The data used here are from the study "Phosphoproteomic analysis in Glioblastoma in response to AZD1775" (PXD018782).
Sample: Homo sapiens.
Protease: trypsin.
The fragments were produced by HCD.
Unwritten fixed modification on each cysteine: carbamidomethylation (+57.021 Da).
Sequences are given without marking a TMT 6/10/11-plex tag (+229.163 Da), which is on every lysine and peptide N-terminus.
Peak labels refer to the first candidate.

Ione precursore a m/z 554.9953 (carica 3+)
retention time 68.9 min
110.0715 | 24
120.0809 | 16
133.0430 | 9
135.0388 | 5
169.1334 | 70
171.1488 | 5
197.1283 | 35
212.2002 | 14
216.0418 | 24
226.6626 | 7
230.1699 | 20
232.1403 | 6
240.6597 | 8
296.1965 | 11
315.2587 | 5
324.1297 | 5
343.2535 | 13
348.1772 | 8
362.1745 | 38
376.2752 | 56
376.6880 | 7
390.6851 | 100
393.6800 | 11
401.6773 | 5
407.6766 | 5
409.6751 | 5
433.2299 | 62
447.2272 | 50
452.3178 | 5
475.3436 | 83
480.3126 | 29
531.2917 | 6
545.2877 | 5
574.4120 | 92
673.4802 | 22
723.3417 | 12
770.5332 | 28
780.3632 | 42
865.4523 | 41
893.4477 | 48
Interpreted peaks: 376.2752 y1 | 475.3436 y2 | 574.4120 y3 | 673.4802 y4 | 770.5332 y5 | 343.2535 b1 | 480.3126 b2 | 240.6597 b2²⁺ | 723.3417 b3 | 362.1745 b3²⁺ | 780.3632 b4 | 390.6851 b4²⁺ | 893.4477 b5 | 447.2272 b5²⁺ | 545.2877 b7²⁺ | 315.2587 a1 | 452.3178 a2 | 865.4523 a5 | 169.1334 internal-PV-CO | 197.1283 internal-PV | 296.1965 internal-PVV | 110.0715 Imm-H | 216.0418 Imm-Y(ph) | 230.1699 tag ion
Peptide call: LHY[Phospho]GLPVVVK
Assignment confidence: high
Mods: phosphorylation on Y3
Mass error: -2.1 ppm
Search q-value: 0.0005
Species: Homo sapiens